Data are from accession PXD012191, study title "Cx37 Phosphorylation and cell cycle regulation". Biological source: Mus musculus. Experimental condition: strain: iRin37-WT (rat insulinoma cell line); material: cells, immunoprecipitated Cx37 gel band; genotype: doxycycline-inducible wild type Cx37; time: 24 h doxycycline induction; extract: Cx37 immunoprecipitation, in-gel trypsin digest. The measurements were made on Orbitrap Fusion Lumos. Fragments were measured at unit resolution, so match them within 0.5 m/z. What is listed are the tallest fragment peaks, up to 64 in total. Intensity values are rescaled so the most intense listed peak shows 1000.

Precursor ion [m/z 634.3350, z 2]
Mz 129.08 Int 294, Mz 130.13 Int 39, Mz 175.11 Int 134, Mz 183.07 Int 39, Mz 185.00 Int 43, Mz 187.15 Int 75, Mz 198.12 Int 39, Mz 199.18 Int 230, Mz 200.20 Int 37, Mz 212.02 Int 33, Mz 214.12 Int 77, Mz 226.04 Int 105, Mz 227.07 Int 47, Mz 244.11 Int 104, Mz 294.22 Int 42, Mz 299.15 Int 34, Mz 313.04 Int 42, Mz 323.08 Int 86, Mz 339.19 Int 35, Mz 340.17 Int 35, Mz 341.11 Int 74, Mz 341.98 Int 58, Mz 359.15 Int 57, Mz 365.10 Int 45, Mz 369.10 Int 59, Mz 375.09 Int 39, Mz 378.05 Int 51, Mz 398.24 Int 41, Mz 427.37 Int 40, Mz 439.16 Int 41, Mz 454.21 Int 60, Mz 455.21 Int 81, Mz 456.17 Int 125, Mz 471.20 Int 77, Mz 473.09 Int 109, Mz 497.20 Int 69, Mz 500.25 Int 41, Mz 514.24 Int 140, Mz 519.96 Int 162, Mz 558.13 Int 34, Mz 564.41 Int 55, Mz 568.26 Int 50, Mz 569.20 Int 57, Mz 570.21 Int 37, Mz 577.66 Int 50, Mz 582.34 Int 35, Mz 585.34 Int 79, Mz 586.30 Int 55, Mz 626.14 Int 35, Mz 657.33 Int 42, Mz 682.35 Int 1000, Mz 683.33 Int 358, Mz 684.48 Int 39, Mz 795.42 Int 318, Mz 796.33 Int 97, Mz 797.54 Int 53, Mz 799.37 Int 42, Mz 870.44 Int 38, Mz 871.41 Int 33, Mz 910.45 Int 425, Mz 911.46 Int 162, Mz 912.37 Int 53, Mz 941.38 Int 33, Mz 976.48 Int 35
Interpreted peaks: no ion series assigned
Plausible peptides: none found
Neutral mass: 1266.655 Da